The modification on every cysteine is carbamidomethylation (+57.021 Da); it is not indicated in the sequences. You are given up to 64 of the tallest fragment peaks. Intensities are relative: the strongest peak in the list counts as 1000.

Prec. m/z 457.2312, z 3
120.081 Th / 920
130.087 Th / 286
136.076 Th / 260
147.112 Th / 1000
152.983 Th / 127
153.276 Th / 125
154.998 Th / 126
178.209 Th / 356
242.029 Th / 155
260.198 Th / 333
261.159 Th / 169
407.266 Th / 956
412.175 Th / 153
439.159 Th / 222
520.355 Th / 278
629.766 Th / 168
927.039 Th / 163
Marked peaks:
- 147.11: y1 +K
- 260.20: y2 +L
- 407.27: y3 +F
- 520.36: y4 +L
- 439.16: b4
- 130.09: y1-NH3
- 261.16: internal LF
- 120.08: imm F
- 136.08: imm Y
Likeliest peptide: DGEHYFTLFLK (confidence 99%)
PTMs: none
Monoisotopic mass: 1368.6714 Da
Intensity explained: 76%
Bonds covered: 5 of 10
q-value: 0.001
Source protein: TBC1 domain family member 9 (LOC113504654, A0A7E5WQ48)
Taxon: Trichoplusia ni
Order taken from the database: D1-H4, Y5-T7

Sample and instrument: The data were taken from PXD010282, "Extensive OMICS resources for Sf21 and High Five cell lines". Species listed for the study: Spodoptera frugiperda and Trichoplusia ni. Digestion was done with trypsin. The software merged each recognised isotope cluster into one peak at charge 1.